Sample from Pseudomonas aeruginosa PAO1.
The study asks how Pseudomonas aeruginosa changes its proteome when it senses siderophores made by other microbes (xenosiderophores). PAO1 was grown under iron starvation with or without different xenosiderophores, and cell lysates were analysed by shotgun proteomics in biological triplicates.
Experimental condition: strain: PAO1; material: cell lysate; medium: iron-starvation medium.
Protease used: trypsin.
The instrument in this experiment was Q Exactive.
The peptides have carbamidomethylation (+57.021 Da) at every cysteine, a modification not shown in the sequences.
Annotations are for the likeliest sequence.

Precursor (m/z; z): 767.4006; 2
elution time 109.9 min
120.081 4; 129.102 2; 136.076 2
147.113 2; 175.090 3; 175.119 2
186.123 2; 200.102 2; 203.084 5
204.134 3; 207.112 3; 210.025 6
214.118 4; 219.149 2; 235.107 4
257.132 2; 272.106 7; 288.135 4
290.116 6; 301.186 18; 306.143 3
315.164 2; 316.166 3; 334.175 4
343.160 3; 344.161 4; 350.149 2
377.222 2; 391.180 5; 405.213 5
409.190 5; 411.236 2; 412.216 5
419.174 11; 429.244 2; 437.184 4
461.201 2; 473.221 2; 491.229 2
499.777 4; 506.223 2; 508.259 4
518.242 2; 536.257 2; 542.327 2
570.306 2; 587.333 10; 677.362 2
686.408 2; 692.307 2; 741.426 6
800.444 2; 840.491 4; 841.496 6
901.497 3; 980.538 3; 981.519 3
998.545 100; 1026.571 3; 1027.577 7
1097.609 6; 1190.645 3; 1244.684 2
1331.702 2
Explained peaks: y1 +R (175.12), y5 (587.33), y6 +V (686.41), y7 +N (800.44), y8 +T (901.50), y9 +P (998.55), y9^2 (499.78), y10 +V (1097.61), y11 +F (1244.68), y12 +S (1331.70), b2 +MA (203.08), b3 +S (290.12), b4 +F (437.18), b5 +V (536.26), y5-NH3 (570.31), y9-H2O (980.54), y9-NH3 (981.52), b3-H2O (272.11), b4-H2O (419.17), b5-H2O (518.24), a2 (175.09), a4 (409.19), a5 (508.26), internal SF-CO (207.11), internal SF (235.11), internal ASF-H2O (288.14), internal ASF (306.14), internal TNV (315.16), internal IAM (316.17), internal SFV (334.18), internal ASFV (405.21), internal VPTN (412.22), imm. F (120.08)
Peptide candidates:
- MASFVPTNVPIAMR (prob. 0.99)
Chemical formula: C68H112N18O18S2; Monoisotopic mass: 1532.7843 Da; Share of listed intensity explained: 69%; Bond coverage: 9 of 13; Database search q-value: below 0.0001; Taxon: Pseudomonas aeruginosa; Precursor neutral mass: 1532.787 Da; Order not shown by the fragments: M1-A2, P10-M13
Likely also present: GGVEYWVAQIQPGK/2 at m/z 766.40, with y1 (147.11), y2 (204.13), b3 (214.12), y3 (301.19), b4 (343.16), y4 (429.24), b5 (506.22), y5 (542.33), b6 (692.31), y7 (741.43), y8 (840.49), y9 (1026.57)